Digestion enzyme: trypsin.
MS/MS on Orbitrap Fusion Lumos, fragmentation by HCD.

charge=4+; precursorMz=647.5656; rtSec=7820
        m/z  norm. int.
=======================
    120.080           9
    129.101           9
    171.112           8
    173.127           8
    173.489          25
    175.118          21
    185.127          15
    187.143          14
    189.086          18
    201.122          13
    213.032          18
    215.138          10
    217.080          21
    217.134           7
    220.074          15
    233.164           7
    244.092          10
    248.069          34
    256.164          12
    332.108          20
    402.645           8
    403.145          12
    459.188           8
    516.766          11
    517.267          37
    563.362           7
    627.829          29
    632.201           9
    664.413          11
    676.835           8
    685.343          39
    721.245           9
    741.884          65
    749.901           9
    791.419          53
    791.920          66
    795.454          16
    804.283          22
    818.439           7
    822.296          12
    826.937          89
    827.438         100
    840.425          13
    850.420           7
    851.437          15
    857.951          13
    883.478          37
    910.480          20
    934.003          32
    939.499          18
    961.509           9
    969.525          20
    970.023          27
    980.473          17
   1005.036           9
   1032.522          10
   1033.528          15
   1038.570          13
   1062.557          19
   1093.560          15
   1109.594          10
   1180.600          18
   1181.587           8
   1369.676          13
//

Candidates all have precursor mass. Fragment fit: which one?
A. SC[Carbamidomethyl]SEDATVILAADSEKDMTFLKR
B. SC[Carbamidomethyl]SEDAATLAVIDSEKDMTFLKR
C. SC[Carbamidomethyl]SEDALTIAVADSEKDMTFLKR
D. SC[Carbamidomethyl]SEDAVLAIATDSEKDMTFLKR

B, SC[Carbamidomethyl]SEDAATLAVIDSEKDMTFLKR. For the b and y ions, the match counts are 13 for A, 20 for B, 13 for C and 13 for D.

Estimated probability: 99%
Fragment ions: 827.438 -> y14++ M+1, 826.937 -> y14++, 791.920 -> y13++ M+1, 741.884 -> y12++, 791.419 -> y13++, 685.343 -> y11++, 883.478 -> y15++, 248.069 -> b2, 934.003 -> y16++, 627.829 -> y10++, 970.023 -> y17++ M+1, 804.283 -> b8-H2O, 175.118 -> y1, 217.080 -> internal SE, 969.525 -> y17++, 910.480 -> y7, 332.108 -> internal SED, 1062.557 -> y19++, 189.086 -> internal SE-CO, 795.454 -> y6, 220.074 -> a2, 185.127 -> internal LA, 187.143 -> internal TL-CO, 1038.570 -> y8, 1369.676 -> y11, 403.145 -> internal SEDA, 822.296 -> b8, 664.413 -> y5, 215.138 -> internal TL, 120.080 -> imm. F, 1005.036 -> y18++, 721.245 -> b7, 632.201 -> b6-H2O, 676.835 -> y11-NH3++, 171.112 -> internal AV, 563.362 -> y4